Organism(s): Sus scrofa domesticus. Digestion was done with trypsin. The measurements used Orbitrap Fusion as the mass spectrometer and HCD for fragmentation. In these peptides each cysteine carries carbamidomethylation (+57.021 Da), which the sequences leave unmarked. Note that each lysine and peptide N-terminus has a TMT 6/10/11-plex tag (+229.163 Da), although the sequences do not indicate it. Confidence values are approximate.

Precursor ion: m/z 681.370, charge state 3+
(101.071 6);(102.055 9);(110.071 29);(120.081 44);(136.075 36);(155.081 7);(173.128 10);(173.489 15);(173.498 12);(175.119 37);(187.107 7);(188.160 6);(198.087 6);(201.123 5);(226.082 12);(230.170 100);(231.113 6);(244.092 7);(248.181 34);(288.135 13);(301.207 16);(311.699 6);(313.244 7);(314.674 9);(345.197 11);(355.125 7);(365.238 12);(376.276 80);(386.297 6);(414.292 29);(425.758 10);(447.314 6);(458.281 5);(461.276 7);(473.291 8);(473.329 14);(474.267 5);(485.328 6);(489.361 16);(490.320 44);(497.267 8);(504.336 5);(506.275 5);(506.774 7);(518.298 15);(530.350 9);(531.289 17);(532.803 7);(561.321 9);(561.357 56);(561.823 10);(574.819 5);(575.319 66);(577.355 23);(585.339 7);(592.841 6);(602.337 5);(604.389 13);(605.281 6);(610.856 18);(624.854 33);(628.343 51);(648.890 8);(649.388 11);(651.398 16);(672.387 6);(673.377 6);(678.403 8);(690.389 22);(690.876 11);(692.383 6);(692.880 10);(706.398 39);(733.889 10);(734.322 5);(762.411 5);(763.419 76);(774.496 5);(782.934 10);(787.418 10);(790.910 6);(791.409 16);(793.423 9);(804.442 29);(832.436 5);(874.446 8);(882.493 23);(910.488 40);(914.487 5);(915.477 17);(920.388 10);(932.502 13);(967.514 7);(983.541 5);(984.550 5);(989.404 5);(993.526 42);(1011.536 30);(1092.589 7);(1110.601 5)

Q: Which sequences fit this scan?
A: AIYEGFTVQNEANK
Confidence in the match: confident
Next best: none

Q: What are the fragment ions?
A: 230.170 = cleaved tag | 376.276 = y1+ | 763.419 = b5+ | 561.357 = y3+ | 120.081 = Imm-F | 490.320 = y2+ | 993.526 = b7-H2O+ | 910.488 = b6+ | 706.398 = b4+ | 136.075 = Imm-Y | 1011.536 = b7+ | 804.442 = y5+ | 414.292 = b2+ | 577.355 = b3+ | 882.493 = a6+ | 915.477 = y6-NH3+ | 301.207 = b1+ | 932.502 = y6+ | 226.082 = int. NE-H2O | 787.418 = y5-NH3+ | 173.128 = int. TV-CO | 102.055 = Imm-E | 678.403 = a4+ | 473.291 = y2-NH3+ | 1092.589 = b8-H2O+ | 244.092 = int. NE | 673.377 = y4-NH3+ | 101.071 = Imm-Q | 386.297 = a2+ | 672.387 = y4-H2O+ | 201.123 = int. TV | 1110.601 = b8+ | 984.550 = a7+ M+1 | 983.541 = a7+ | 914.487 = y6-H2O+

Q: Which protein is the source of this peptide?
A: Fibrinogen beta chain (A0A8D0Z5X4), residues 358 to 371 (shared; other genes: 8).